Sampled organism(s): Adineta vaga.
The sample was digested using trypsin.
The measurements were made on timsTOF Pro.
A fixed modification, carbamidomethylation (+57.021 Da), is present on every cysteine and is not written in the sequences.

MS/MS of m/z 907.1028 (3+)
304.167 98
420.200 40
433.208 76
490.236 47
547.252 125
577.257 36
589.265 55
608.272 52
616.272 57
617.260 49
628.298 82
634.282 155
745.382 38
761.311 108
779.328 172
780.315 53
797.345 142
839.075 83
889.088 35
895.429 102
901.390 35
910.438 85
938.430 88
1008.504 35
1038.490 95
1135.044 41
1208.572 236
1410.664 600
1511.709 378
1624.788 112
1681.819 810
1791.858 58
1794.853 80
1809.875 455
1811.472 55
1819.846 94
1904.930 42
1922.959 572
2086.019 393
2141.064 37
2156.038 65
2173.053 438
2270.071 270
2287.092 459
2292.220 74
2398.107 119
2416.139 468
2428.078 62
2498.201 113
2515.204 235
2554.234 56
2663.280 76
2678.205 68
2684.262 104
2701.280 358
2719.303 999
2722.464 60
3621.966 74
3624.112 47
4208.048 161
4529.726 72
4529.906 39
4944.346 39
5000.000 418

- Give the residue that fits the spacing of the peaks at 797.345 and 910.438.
  Taking the difference yields 113.093, in agreement with leucine or isoleucine (L/I), residue mass 113.084.

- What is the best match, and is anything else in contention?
  GFVENSYLQGLTPVEFYFHAMGGR (near certain)

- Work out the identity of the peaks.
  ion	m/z
b3+	304.17
y4+	420.20
b4+	433.21
b5+	547.25
b6-H2O+	616.27
b6-NH3+	617.26
y6+	628.30
b6+	634.28
b7-H2O+	779.33
b7-NH3+	780.32
b7+	797.35
y22+++	839.08
b8+	910.44
y8+	938.43
b9+	1038.49
y20-H2O++	1135.04
y12+	1410.66
y13+	1511.71
y14+	1624.79
y15+	1681.82
y16-H2O+	1791.86
y16+	1809.88
y17+	1922.96
y18+	2086.02
y19-NH3+	2156.04
y19+	2173.05
y20-NH3+	2270.07
y20+	2287.09
y21-H2O+	2398.11
y21+	2416.14
y22-NH3+	2498.20
y22+	2515.20
precursor+	2719.30